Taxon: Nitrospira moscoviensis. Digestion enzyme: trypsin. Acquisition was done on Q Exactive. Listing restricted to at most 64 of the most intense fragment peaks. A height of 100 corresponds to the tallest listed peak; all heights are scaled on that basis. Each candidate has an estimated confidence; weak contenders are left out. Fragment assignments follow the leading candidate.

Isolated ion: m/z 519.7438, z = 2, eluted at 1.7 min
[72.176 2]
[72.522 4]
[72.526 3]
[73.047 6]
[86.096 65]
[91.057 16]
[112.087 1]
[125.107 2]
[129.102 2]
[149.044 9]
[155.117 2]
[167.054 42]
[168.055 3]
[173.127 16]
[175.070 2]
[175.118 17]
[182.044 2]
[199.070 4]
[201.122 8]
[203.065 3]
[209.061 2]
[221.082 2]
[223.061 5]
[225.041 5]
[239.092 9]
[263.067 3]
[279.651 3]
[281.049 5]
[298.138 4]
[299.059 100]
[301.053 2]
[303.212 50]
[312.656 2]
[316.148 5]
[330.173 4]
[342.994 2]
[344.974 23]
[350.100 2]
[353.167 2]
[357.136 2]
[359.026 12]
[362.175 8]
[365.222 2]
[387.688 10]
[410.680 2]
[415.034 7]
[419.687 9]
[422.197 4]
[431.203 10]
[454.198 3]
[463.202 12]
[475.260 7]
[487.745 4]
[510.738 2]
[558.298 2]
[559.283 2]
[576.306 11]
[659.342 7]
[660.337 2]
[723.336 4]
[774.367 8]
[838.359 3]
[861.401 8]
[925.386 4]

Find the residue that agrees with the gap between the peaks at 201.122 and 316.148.
The two peaks differ by 115.026; this matches aspartate (D), residue mass 115.027.

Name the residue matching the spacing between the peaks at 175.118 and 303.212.
The distance between the peaks is 128.094, which fits the residue mass of lysine (K), 128.095.

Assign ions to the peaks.
Imm-L/I (86.10), Imm-R-NH3 (112.09), a2+ (173.13), internal-SD-CO (175.07), y1+ (175.12), b2+ (201.12), internal-SD (203.07), internal-DM[+15.9949] (263.07), y5-H2O++ (279.65), b3-H2O+ (298.14), y2+ (303.21), b3+ (316.15), y6-CH4SO++ (330.17), internal-SDM[+15.9949] (350.10), y6-H2O++ (353.17), y6++ (362.18), y7-CH4SO++ (387.69), y7-H2O++ (410.68), y7++ (419.69), y8-CH4SO++ (431.20), y8-H2O++ (454.20), y8++ (463.20), y4+ (475.26), precursor-CH4SO++ (487.75), precursor-H2O++ (510.74), y5-H2O+ (558.30), y5-NH3+ (559.28), y5+ (576.31), y6-CH4SO+ (659.34), y6+ (723.34), y7-CH4SO+ (774.37), y7+ (838.36), y8-CH4SO+ (861.40)

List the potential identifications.
LSDM[+15.9949]TGDKR
Assignment confidence: near certain

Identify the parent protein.
Putative Nitrite oxidoreductase, alpha subunit (NITMOv2_4534, A0A0K2GIY8), residues 745 to 753; it is shared, with other genes numbering 1.